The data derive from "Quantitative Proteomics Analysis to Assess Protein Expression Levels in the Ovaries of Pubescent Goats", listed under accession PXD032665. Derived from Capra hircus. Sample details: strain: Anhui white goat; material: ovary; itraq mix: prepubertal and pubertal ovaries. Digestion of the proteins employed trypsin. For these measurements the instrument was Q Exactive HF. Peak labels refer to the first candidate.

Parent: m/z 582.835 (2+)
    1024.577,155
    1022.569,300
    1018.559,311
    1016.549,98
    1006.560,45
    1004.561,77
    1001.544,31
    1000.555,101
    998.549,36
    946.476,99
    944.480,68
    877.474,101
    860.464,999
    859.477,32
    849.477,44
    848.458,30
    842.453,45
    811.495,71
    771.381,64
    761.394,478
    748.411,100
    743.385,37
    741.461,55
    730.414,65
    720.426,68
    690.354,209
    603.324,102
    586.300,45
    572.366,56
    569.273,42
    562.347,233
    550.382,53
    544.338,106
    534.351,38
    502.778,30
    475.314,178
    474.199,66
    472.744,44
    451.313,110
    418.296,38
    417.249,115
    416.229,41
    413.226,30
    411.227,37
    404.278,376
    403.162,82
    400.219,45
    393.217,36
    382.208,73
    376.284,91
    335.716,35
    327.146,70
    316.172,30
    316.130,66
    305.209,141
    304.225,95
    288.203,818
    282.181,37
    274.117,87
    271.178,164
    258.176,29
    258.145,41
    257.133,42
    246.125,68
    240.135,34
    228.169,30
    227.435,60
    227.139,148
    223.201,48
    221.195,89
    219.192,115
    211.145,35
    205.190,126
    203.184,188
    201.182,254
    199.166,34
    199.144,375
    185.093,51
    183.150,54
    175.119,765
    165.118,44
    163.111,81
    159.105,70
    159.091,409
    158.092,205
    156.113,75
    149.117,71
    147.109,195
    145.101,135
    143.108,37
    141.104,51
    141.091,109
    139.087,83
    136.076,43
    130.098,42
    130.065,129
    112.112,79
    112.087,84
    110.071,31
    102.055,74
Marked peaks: y1 +R = 175.119, y2 +L = 288.203, y3 +E = 417.249, y4 +W = 603.324, y5 +S = 690.354, y6 +A = 761.394, b1 +[+304.2054]-V = 404.278, b2 +A = 475.314, b3 +S = 562.347, b5 +WE = 877.474, y1-NH3 = 158.092, y2-NH3 = 271.178, y3-NH3 = 400.219, y4-NH3 = 586.300, y6-H2O = 743.385, b3-H2O = 544.338, b4-H2O = 730.414, b5-H2O = 859.477, a1 = 376.284, a3 = 534.351, a5 = 849.477, int(SWE) = 403.162, int(ASWE) = 474.199, imm(E) = 102.055, imm(R-NH3) = 112.087, imm(W) = 159.091
Rank 1: [+304.2054]-VASWELR
Confidence in the match: 99%
Competing matches: nothing close
Modified residues: an iTRAQ 8-plex tag on the N-terminus
Calculated monoisotopic mass: 1163.6606 Da
Intensity explained: 41%
Bond coverage: 6 of 6
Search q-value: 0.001